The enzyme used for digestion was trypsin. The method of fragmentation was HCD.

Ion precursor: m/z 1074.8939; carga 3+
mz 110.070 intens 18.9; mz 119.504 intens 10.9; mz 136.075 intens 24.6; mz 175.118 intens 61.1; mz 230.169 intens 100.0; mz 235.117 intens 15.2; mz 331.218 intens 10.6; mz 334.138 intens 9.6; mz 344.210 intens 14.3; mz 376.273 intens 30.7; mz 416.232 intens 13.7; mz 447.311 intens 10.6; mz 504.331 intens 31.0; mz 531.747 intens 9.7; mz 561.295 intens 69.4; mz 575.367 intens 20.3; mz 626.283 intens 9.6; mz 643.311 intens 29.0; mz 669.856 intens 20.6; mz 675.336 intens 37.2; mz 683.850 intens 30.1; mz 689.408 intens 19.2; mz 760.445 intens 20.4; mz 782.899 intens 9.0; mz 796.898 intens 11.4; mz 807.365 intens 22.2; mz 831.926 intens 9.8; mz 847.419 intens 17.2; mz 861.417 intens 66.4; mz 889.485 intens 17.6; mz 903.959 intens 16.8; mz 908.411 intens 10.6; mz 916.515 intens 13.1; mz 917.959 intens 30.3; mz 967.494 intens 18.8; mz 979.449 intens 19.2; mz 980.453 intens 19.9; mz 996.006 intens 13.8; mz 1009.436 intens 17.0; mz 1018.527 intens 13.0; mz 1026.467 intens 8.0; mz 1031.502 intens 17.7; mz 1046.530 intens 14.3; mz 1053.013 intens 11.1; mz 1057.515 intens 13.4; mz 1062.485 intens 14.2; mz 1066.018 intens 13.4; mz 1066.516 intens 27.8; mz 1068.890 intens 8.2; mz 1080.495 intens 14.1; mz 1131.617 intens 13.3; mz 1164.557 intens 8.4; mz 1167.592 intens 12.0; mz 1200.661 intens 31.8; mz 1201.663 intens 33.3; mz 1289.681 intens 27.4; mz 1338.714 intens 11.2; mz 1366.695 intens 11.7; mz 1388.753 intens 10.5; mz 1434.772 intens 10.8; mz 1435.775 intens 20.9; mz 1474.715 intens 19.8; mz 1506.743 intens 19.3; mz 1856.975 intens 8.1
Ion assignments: y1 at 376.273; y2 at 447.311; y3 at 504.331; y4 at 575.367; y5 at 689.408; y6 at 760.445; y7 at 889.485; y8 at 1018.527; y9 at 1131.617; y11 at 1289.681; y12 at 1388.753; y16 at 1856.975; b1 at 344.210; b7 at 1009.436; b8 at 1366.695; b8²⁺ at 683.850; b10²⁺ at 796.898; b11²⁺ at 861.417; b12²⁺ at 917.959; b13²⁺ at 967.494; b14²⁺ at 996.006; b15²⁺ at 1046.530; b17²⁺ at 1167.592; b8-NH3²⁺ at 675.336; parent-H2O³⁺ at 1068.890; cleaved tag at 230.169
Sequence: [+229.1629]-NTC[+57.0215]SSTEK[+229.1629]PEELVGTLEEANAGAK[+229.1629]
P(correct): 0.99
Modified residues: a TMT 6/10/11-plex tag on the N-terminus, carbamidomethylation on C3, a TMT 6/10/11-plex tag on K8 and a TMT 6/10/11-plex tag on K24; Calculated monoisotopic mass: 3221.6694 Da; Error: -3.0 ppm; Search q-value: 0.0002; Observed mass: 3221.660 Da; Residues whose order the peaks leave open: T2-E7, P9-E10